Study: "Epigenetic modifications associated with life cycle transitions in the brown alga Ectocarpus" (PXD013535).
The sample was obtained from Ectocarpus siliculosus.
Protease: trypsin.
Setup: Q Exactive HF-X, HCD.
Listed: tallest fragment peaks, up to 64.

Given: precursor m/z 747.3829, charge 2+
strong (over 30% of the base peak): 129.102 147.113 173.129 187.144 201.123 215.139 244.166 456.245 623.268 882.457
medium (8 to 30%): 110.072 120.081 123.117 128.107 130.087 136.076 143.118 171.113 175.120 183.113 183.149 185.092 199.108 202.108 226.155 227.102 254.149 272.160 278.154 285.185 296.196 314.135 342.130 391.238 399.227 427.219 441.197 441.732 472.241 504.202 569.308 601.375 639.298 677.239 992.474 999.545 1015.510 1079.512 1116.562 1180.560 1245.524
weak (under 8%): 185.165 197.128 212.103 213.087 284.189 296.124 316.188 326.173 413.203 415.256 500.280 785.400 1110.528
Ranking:
  VTITSDEM(+15.99)PILMK (99%)
Mods: oxidation on M8
Monoisotopic mass: 1492.7517 Da
Precursor mass error: -0.3 ppm
Explained intensity: 32%
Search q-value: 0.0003
Species: Ectocarpus siliculosus
Stretches of unproven order: V1-T2, D6-M8, P9-I10
Ions assigned:
  201.123 b2+
  129.102 y1-H2O+
  147.113 y1+
  173.129 a2+
  296.196 b3-H2O+
  1180.560 y10+
  183.113 b2-H2O+
  601.375 y5+
  1079.512 y9+
  1116.562 y10-CH4SO+
  278.154 y2+
  391.238 y3+
  130.087 y1-NH3+
  1015.510 y9-CH4SO+
  992.474 y8+
  415.256 b4+
  316.188 internal TIT